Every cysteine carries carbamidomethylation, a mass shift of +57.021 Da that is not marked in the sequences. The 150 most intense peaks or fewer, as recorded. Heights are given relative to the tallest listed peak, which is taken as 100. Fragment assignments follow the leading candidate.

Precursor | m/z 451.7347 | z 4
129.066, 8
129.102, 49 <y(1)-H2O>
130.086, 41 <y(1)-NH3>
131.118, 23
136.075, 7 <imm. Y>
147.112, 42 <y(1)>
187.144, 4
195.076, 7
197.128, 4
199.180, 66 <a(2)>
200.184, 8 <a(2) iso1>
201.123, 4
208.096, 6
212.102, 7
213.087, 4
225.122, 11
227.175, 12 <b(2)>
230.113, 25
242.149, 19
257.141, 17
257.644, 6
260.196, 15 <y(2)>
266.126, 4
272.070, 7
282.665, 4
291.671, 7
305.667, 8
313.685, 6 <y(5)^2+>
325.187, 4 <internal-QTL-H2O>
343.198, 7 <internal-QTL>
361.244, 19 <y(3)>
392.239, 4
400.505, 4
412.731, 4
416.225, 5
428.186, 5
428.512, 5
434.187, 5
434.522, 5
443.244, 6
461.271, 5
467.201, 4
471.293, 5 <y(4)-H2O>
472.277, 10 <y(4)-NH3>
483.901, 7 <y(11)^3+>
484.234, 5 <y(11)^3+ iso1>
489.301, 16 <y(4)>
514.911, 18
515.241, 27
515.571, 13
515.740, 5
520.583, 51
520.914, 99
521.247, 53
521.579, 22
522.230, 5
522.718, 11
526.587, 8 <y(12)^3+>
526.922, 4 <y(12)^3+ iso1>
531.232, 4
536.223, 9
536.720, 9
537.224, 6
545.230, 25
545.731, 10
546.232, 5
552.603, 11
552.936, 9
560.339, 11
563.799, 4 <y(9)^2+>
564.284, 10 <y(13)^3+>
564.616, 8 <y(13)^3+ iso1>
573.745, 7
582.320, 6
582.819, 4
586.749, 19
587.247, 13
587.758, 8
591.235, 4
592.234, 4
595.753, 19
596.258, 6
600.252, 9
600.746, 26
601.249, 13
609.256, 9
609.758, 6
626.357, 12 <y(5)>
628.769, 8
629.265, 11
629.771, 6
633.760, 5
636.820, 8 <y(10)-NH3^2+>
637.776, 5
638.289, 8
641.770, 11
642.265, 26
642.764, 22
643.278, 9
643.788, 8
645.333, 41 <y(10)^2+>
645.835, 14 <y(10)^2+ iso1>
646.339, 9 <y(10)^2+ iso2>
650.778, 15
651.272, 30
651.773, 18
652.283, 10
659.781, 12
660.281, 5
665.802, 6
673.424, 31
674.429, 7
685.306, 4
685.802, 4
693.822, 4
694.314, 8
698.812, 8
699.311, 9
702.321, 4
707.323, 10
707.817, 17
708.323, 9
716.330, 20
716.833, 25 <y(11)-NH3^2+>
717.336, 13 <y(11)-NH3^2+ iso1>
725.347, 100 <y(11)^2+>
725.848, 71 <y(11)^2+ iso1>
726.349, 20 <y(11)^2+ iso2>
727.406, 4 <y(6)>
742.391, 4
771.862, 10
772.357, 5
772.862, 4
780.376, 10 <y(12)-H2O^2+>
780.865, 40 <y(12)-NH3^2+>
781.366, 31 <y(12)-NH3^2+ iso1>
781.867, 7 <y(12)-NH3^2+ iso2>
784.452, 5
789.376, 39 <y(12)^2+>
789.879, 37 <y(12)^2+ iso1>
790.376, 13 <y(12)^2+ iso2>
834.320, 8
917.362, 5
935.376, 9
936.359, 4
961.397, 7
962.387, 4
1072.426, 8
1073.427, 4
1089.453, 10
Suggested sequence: ILQCYRENTHQTLK
Confidence: 99%
PTMs: only the fixed ones | Chemical formula: C77H126N24O24S | Theoretical neutral mass: 1802.9098 Da | Error: -0.0 ppm | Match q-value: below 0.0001 | Protein: MICOS complex subunit MIC19 (CHCHD3, Q9NX63) | Organism: Homo sapiens | Observed mass: 1802.910 Da | Order taken from the database: R6-N8

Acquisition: Organisms in this study: Homo sapiens and Mus musculus. Peptides were produced with trypsin as the protease. Acquisition instrument: Q Exactive.